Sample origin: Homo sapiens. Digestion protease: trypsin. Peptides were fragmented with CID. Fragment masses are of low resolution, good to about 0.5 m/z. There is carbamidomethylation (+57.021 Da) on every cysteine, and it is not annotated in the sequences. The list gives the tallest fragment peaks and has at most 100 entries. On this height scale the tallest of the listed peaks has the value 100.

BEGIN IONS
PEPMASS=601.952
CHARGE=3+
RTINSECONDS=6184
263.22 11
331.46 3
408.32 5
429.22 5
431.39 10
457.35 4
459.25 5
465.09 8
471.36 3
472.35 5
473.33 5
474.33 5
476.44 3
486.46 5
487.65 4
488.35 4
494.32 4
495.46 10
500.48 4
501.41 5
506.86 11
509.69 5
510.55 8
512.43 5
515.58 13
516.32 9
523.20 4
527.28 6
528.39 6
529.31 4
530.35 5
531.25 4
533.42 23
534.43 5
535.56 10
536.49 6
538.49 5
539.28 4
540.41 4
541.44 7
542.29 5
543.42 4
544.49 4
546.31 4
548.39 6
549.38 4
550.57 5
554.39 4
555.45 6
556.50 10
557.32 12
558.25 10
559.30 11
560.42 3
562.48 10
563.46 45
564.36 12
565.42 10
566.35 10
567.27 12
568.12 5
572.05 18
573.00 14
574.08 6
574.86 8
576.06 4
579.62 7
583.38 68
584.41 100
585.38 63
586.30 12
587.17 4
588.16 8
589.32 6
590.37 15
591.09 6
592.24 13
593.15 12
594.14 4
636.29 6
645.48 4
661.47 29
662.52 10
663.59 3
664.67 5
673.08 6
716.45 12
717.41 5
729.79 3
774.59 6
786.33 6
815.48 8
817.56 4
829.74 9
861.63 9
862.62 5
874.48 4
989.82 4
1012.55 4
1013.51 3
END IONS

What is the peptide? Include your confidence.
(pyro)-QAEM(ox)EGAVQSIQGELSK - 0.99

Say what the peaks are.
431.39: y8²⁺ | 476.44: y4 | 495.46: y9²⁺ | 506.86: b10-H2O²⁺ | 533.42: y5 | 534.43: y5+i | 563.46: b11-H2O²⁺ | 588.16: b5 | 661.47: y6 | 662.52: y6+i | 716.45: b7 | 717.41: b7+i | 774.59: y7 | 815.48: b8 | 829.74: b16²⁺ | 861.63: y8 | 862.62: y8+i